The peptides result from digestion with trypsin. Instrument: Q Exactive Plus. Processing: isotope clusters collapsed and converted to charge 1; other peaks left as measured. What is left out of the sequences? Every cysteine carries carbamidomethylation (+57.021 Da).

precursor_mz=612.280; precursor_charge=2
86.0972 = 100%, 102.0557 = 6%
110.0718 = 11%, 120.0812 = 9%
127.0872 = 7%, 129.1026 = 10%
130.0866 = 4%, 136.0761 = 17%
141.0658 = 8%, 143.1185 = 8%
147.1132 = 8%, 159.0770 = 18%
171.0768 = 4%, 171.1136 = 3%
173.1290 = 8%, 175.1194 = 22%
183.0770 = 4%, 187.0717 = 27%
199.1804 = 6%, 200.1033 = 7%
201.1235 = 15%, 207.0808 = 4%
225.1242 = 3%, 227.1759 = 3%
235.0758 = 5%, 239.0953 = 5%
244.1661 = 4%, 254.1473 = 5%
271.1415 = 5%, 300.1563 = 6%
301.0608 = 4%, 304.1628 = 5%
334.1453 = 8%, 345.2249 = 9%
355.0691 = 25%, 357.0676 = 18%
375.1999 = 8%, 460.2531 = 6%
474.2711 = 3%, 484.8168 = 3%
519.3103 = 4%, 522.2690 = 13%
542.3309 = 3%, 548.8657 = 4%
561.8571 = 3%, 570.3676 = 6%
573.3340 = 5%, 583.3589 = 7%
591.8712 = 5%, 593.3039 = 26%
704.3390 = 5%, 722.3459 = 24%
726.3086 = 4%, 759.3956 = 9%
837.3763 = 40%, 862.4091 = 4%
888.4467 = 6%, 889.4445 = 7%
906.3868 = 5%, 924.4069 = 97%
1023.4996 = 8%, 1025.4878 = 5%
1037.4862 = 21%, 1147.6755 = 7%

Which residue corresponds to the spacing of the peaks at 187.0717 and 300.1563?
With a residue mass of 113.0841, leucine or isoleucine (L/I) matches the gap of 113.0846.

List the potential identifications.
GEISDEAFAER (confidence 99%)

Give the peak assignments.
imm. L/I 86.0972
imm. E 102.0557
imm. F 120.0812
a2 159.0770
internal IS-CO 173.1290
y1 175.1194
b2 187.0717
internal IS 201.1235
b3 300.1563
y2 304.1628
y3 375.1999
y4 522.2690
y5 593.3039
y6-H2O 704.3390
y6 722.3459
y7 837.3763
y8 924.4069
y9 1037.4862

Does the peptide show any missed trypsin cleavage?
It has none.